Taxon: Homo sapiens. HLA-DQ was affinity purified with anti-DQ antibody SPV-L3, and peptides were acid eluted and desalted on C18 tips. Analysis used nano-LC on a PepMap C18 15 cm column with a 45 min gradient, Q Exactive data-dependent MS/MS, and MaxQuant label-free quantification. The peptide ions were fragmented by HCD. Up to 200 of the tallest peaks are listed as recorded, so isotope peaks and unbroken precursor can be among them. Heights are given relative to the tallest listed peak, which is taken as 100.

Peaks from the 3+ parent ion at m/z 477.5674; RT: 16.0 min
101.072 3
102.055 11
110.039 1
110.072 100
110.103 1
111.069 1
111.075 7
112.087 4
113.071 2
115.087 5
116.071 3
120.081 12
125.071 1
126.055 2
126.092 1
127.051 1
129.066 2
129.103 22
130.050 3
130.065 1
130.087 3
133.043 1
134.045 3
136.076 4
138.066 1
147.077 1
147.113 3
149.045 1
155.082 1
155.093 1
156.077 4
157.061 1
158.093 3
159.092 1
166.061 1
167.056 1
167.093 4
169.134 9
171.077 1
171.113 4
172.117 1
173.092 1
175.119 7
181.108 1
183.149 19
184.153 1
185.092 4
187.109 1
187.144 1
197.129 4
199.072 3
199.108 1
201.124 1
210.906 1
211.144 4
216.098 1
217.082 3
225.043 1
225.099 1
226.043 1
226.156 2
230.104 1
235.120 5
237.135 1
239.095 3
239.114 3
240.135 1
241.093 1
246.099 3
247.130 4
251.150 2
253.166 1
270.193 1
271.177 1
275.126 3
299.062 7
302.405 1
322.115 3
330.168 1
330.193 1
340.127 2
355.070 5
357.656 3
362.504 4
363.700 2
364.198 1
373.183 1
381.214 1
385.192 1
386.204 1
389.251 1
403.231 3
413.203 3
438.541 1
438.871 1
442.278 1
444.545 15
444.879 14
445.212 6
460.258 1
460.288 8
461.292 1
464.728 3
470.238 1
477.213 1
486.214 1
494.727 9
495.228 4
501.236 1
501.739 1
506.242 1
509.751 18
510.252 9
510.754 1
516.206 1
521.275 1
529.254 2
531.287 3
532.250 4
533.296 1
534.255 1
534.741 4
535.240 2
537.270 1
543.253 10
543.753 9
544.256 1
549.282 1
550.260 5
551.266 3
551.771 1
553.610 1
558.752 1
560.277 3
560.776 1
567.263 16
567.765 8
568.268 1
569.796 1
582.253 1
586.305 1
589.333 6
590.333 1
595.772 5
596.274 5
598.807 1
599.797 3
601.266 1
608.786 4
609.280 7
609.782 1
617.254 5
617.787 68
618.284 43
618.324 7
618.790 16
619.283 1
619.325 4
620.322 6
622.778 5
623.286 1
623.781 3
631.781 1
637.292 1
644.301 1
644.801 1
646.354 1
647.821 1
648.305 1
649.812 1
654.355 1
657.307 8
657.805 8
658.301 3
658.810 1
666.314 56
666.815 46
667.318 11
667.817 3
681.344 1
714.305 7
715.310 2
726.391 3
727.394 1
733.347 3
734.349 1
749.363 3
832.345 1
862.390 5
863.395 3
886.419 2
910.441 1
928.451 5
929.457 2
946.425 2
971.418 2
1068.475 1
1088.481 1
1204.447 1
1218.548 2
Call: VPTDREDSQRID
How sure: firm
Alternative assignments: none found
PTMs: none
Monoisotopic mass: 1429.6797 Da
Precursor error: +0.4 ppm
Matched intensity: 48%
Bonds covered: 11 of 11
Protein: Semaphorin-4D (SEMA4D, Q92854)
Observed mass: 1429.680 Da
Residues whose order the peaks leave open: none
Peak annotations: 134.045 = y(1) +D | 247.130 = y(2) +I | 403.231 = y(3) +R | 531.287 = y(4) +Q | 618.324 = y(5) +S | 733.347 = y(6) +D | 862.390 = y(7) +E | 509.751 = y(8)²⁺ +R | 567.263 = y(9)²⁺ +D | 617.787 = y(10)²⁺ +T | 666.314 = y(11)²⁺ +P | 444.545 = y(11)³⁺ | 197.129 = b(2) +VP | 413.203 = b(4) +TD | 386.204 = y(3)-NH3 | 501.236 = y(8)-NH3²⁺ | 558.752 = y(9)-NH3²⁺ | 608.786 = y(10)-H2O²⁺ | 609.280 = y(10)-NH3²⁺ | 657.307 = y(11)-H2O²⁺ | 657.805 = y(11)-NH3²⁺ | 169.134 = a(2) | 373.183 = internal TDR | 470.238 = internal PTDR | 516.206 = internal DRED | 714.305 = internal PTDRED | 101.072 = imm Q | 102.055 = imm E | 112.087 = imm R-NH3 | 444.879 = y(11)³⁺ 13C | 445.212 = y(11)³⁺ 13C2 | 501.739 = y(8)-NH3²⁺ 13C | 510.252 = y(8)²⁺ 13C | 510.754 = y(8)²⁺ 13C2 | 567.765 = y(9)²⁺ 13C | 568.268 = y(9)²⁺ 13C2 | 609.782 = y(10)-NH3²⁺ 13C | 618.284 = y(10)²⁺ 13C | 618.790 = y(10)²⁺ 13C2 | 619.325 = y(5) 13C | 658.301 = y(11)-NH3²⁺ 13C | 666.815 = y(11)²⁺ 13C | 667.318 = y(11)²⁺ 13C2 | 667.817 = y(11)²⁺ 13C3 | 715.310 = internal PTDRED 13C | 734.349 = y(6) 13C | 863.395 = y(7) 13C